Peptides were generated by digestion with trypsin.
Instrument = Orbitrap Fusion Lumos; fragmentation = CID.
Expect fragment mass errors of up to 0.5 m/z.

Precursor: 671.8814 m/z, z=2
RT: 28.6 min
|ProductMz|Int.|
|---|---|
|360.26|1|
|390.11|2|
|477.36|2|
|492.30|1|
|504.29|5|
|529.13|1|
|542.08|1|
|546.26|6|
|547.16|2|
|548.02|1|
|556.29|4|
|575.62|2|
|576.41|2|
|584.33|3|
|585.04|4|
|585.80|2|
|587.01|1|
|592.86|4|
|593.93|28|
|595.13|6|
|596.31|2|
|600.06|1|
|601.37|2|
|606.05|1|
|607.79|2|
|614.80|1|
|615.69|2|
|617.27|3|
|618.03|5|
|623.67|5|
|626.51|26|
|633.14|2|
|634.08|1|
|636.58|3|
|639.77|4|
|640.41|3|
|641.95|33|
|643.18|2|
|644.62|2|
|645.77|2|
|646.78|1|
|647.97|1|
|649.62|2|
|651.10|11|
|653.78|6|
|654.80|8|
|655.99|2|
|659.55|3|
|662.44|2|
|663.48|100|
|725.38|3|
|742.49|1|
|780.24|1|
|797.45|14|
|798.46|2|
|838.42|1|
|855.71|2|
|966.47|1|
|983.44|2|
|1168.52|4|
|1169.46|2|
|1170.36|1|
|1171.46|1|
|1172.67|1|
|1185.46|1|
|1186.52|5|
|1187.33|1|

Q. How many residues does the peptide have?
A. 9 residues in total.

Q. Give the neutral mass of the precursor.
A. 1341.748 Da, from (m/z − 1.00728) × 2.

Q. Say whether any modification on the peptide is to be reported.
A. Yes, the peptide bears a TMT 6/10/11-plex tag on the N-terminus and carbamidomethylation on C1.

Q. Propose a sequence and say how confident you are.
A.
* [TMT6plex]-C[Carbamidomethyl]RPVLQQGR [99%]

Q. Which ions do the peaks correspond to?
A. [(546.26, "b2"), (547.16, "b2 iso1"), (584.33, "y5-NH3"), (601.37, "y5"), (626.51, "b3-NH3"), (725.38, "b4-NH3"), (797.45, "y7"), (798.46, "y7 iso1"), (1168.52, "b8"), (1169.46, "b8 iso1")]

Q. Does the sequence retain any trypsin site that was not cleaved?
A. Count: 0.

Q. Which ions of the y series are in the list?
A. y5 and y7.

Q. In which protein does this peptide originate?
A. Clathrin heavy chain 1 (CLTC, Q00610), residues 436 to 444.

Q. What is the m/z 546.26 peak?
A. Peak m/z 546.26 -> b2: the first 2 residues (CR), charge 1+.